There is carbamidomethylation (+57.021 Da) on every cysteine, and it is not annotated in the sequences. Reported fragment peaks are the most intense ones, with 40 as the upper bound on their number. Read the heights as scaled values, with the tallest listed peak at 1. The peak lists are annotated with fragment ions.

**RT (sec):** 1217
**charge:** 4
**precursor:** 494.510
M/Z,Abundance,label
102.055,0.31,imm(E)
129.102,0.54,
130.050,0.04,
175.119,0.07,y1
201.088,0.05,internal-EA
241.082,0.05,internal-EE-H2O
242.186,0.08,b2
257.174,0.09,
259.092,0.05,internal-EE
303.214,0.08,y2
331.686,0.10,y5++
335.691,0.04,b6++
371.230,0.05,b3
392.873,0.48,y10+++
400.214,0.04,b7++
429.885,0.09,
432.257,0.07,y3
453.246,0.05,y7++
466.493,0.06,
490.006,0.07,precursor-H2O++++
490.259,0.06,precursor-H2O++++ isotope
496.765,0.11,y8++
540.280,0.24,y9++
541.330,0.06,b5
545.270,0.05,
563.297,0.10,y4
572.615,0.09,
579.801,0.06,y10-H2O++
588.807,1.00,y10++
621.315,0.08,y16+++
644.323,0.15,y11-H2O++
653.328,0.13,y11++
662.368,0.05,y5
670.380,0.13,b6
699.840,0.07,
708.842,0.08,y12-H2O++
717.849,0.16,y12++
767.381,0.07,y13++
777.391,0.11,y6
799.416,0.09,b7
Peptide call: LKEAVEEPSSKDVMEKR
How sure: near certain
Modified residues: none | Formula: C83H143N23O30S | Monoisotopic mass: 1974.0092 Da | Matched intensity: 81% | Protein: Chromogranin-A (CHGA, P10645) | Residues: 117-133 | Species: Homo sapiens | Measured neutral mass: 1974.011 Da | Order not fixed by the main ion series: none

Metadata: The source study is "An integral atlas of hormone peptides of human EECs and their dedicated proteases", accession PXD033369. Sample organism: Homo sapiens. These are peptides measured without any protease digest. The instrument used was Orbitrap Exploris 480.